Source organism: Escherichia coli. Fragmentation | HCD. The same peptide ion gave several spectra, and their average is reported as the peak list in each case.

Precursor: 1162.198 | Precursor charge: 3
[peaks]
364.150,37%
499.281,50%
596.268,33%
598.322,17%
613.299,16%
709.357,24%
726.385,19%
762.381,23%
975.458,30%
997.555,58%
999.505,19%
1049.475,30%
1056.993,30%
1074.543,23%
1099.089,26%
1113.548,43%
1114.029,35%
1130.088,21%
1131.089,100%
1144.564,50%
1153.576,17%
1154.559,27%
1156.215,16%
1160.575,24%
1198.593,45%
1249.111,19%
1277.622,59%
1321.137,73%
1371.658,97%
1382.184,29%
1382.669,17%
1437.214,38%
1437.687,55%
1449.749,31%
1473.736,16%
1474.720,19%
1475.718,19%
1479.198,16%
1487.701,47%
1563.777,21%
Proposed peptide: SEFM(ox)TMTSGTGLLYSTFSHYDDVRPGEVGQR (85%); alternatively other (15%)
Mods: oxidation on M4
Formula: C150H226N40O52S2
Order not shown by the fragments: S1-F3, T5-M6, G11-L12, S15-D22, V23-R31
Annotation:
  364.15 b3
  499.28 y9++
  975.46 y17++
  997.56 y9
  1056.99 y18++
  1113.55 y19++
  1198.59 y21++
  1249.11 y22++
  1277.62 y23++
  1321.14 y24++
  1371.66 y25++
  1479.20 y27-NH3++
  1487.70 y27++